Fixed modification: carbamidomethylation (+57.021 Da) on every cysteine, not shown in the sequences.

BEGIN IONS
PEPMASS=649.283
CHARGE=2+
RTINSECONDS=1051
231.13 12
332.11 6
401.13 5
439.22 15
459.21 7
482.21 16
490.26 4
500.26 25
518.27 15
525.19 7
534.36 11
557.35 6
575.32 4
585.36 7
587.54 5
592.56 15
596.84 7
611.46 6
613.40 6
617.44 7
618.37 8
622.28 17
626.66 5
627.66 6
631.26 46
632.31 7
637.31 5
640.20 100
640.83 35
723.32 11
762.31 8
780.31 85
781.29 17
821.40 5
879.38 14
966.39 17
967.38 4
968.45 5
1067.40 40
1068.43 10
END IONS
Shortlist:
1) TETSVGTYESHS	confident
Calculated monoisotopic mass: 1296.5470 Da | Cleavages seen: 9 of 11 | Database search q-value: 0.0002 | Termini: one end was not made by the enzyme
Ion assignments:
459.21 → y4+
622.28 → y5+
723.32 → y6+
780.31 → y7+
879.38 → y8+
966.39 → y9+
1067.40 → y10+
534.36 → y10++
231.13 → b2+
332.11 → b3+
518.27 → b5+
575.32 → b6+
968.45 → b9+
596.84 → b11++
762.31 → y7-H2O+
525.19 → y10-H2O++
401.13 → b4-H2O+
500.26 → b5-H2O+
557.35 → b6-H2O+
821.40 → b8-H2O+
490.26 → a5+
640.20 → precursor-H2O++
781.29 → y7+ isotope
967.38 → y9+ isotope
1068.43 → y10+ isotope

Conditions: Experimental condition: run type: standard; material: synthetic tryptic peptide pool. Spectra were recorded on Orbitrap Fusion ETD using CID fragmentation. Expect fragment mass errors of up to 0.5 m/z. Material: synthetic peptides.